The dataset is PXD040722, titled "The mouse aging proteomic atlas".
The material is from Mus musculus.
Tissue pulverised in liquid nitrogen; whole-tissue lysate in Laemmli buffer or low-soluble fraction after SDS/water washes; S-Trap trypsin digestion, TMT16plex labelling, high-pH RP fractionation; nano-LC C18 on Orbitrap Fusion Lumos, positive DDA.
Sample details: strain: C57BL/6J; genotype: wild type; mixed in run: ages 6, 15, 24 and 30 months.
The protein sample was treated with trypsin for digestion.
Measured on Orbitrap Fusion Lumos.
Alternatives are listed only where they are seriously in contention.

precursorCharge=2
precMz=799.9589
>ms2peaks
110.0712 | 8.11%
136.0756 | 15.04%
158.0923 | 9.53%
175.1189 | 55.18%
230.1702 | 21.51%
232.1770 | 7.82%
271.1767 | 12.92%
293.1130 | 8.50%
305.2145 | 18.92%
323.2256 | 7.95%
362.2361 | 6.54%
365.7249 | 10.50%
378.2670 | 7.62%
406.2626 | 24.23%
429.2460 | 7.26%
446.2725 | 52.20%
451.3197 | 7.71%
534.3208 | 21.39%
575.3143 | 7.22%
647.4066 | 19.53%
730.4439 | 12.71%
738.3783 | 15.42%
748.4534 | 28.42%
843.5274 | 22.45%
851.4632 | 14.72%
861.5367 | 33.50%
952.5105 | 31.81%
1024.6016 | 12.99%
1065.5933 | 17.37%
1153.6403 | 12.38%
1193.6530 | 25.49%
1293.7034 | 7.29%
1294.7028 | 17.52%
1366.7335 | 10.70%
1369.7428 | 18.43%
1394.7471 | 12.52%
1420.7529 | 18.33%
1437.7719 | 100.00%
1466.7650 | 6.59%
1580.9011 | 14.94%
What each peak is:
mz,ion
136.08,immonium Y
158.09,y1-NH3+
175.12,y1+
271.18,y2-NH3+
293.11,internal YE
305.21,cleaved tag
378.27,a1+
406.26,b1+
429.25,y4-NH3+
446.27,y4+
534.32,b2+
575.31,y5+
647.41,b3+
730.44,b4-H2O+
738.38,y6+
748.45,b4+
843.53,b5-H2O+
851.46,y7+
861.54,b5+
952.51,y8+
1024.60,b6+
1065.59,y9+
1153.64,b7+
1193.65,y10+
1293.70,b9-H2O+
Top hit: [+304.2071]-TQLTLYESALR
Match probability: 0.99
Mods: a TMTpro tag on the N-terminus
Calculated mass: 1597.9000 Da
Mass error: +2.0 ppm
Cleavages seen: 8 of 10
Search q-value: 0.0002
Source protein: FH1/FH2 domain-containing protein 1 (Fhod1, Q6P9Q4)
Residues: 325-335
Neutral mass: 1597.903 Da